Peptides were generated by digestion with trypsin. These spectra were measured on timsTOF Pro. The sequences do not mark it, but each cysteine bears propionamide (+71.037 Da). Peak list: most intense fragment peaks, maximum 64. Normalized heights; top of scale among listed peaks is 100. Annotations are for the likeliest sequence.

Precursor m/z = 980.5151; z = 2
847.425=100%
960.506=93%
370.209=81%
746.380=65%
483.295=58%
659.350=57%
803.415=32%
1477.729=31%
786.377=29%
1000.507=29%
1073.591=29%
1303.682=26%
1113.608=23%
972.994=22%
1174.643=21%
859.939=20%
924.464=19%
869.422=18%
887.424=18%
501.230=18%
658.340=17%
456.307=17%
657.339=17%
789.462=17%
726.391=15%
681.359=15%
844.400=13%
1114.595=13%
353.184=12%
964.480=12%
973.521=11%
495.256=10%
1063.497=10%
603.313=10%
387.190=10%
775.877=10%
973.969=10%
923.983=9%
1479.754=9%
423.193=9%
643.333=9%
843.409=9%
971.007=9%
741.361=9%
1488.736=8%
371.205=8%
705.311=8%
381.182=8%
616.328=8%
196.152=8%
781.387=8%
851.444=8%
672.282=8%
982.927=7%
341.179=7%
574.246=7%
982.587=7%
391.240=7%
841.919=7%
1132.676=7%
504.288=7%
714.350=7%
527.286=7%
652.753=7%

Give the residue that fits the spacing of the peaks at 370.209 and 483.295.
The gap is 113.086, which matches leucine or isoleucine (L/I), residue mass 113.084.

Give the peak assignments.
y6 at 659.350; y7 +S at 746.380; y8 +T at 847.425; y9 +L at 960.506; y10 +I at 1073.591; y11 +T at 1174.643; y12 +E at 1303.682; y13 +C at 1477.729; y15^2 +QI at 859.939; y16^2 +Q at 923.983; b3 +IQQ at 370.209; b4 +I at 483.295; b5 +C at 657.339; b6 +E at 786.377; b7 +T at 887.424; b8 +I at 1000.507; b9 +L at 1113.608; y12-18^2 at 643.333; y15-17^2 at 851.444; b3-17 at 353.184; b7-18 at 869.422

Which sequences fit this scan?
IQQICETILTSGENLAR
Assignment confidence: almost certain, 99%

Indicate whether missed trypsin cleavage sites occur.
No missed sites.

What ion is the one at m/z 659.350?
The ion observed at m/z 659.350 is y6. It represents the last 6 residues (GENLAR), charge 1+.

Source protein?
Glutathione S-transferase LANCL1 (LANCL1, O43813), residues 179 to 195.

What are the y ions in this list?
y6, y7, y8, y9, y10, y11, y12, y13, y15 and y16.